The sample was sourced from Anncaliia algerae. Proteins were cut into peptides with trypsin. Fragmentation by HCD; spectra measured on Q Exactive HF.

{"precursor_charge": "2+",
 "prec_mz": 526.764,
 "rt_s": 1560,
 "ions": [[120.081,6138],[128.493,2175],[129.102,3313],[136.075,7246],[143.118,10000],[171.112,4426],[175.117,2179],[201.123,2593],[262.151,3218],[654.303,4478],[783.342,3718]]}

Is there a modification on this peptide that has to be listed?
No reportable modification.

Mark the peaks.
175.117 [y1 +R], 262.151 [y2 +S], 654.303 [y5 +FMN], 783.342 [y6 +E], 171.112 [b2 +GI], 143.118 [a2], 120.081 [imm. F]

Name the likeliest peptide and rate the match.
  GIVEFMNSR (prob. 0.99)

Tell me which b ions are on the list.
b2.

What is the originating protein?
Ferritin (H312_00969, A0A059F379), residues 60 to 68.

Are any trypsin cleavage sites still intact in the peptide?
It has none.

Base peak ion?
At m/z 143.118: a2, corresponding to the first 2 residues (GI), charge 1+, minus CO.